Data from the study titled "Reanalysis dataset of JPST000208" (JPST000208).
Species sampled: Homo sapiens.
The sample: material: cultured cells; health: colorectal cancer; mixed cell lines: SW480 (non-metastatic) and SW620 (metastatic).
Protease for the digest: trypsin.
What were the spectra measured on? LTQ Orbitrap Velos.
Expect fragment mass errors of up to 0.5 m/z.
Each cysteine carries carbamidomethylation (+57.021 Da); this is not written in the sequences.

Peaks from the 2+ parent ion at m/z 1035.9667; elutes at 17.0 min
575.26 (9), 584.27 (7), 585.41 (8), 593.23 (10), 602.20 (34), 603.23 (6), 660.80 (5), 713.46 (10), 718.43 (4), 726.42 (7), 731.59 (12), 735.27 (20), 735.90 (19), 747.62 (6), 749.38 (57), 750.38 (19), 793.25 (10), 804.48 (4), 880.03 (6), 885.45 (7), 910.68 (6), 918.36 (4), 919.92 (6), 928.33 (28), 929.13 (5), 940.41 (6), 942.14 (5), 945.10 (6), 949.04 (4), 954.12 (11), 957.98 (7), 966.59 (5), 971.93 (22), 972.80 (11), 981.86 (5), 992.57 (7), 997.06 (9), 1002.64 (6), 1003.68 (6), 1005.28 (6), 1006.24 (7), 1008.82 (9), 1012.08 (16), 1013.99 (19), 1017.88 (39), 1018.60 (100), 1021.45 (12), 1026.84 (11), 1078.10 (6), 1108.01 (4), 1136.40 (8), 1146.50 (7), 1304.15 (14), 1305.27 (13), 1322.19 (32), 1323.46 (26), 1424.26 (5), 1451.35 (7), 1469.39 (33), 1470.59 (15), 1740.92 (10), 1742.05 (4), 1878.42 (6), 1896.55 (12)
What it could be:
1. KSPSSDSWTCADTSTERR [firm, 99%]
PTMs: only the fixed ones
Molecular formula: C82H131N27O34S
Calculated monoisotopic mass: 2069.9072 Da
Explained intensity: 40%
Backbone bonds with an ion: 7 of 17
Protein match: ADP-ribosylation factor GTPase-activating protein 1 (ARFGAP1, Q8N6T3)
Location: 342-359
Protein's organism: Homo sapiens
Precursor neutral mass: 2069.919 Da
Order not shown by the fragments: P3-S5, S7-C10, A11-D12, T13-R17
Ions assigned:
b6+	602.20
b6+ isotope	603.23
y12++	735.27
y6+	749.38
y6+ isotope	750.38
y13++	793.25
y8-NH3+	918.36
y16++	928.33
y17++	971.93
precursor-H2O++	1026.84
y9-NH3+	1078.10
b10+	1136.40
b12-H2O+	1304.15
b12+	1322.19
y12-H2O+	1451.35
y12+	1469.39
y12+ isotope	1470.59
b17+	1896.55